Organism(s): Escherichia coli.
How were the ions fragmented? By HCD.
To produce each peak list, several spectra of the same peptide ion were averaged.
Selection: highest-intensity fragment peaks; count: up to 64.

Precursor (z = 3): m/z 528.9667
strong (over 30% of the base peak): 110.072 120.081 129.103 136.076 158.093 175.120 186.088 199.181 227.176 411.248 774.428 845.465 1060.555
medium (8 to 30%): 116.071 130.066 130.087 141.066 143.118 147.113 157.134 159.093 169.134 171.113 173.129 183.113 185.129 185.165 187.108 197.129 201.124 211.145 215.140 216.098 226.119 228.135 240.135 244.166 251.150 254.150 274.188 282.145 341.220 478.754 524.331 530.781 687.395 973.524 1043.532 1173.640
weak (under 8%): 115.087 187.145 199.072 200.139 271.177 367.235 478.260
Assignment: LLNALSQASYIHVR (99%)
Chemical formula: C71H117N21O20; Calculated monoisotopic mass: 1583.8784 Da; Bonds covered: 12 of 13; Protein match: Biodegradative arginine decarboxylase (adiA, P28629); Protein's organism: Escherichia coli
Fragment annotation: {"y1 +R": 175.12, "y2 +V": 274.19, "y3 +H": 411.25, "y4 +I": 524.33, "y5 +Y": 687.40, "y6 +S": 774.43, "y7 +A": 845.47, "y8 +Q": 973.52, "y9 +S": 1060.56, "y9++": 530.78, "y10 +L": 1173.64, "b2 +LL": 227.18, "b3 +N": 341.22, "y1-NH3": 158.09, "y8-H2O++": 478.26, "y8-NH3++": 478.75, "a2": 199.18, "AL-CO internal": 157.13, "LS-CO internal": 173.13, "LS-H2O internal": 183.11, "AL internal": 185.13, "NA internal": 186.09, "LN-CO internal": 200.14, "LS internal": 201.12, "SQ internal": 216.10, "LN internal": 228.14, "IH internal": 251.15, "imm H": 110.07, "imm Y": 136.08, "y1-NH3 M+1": 159.09}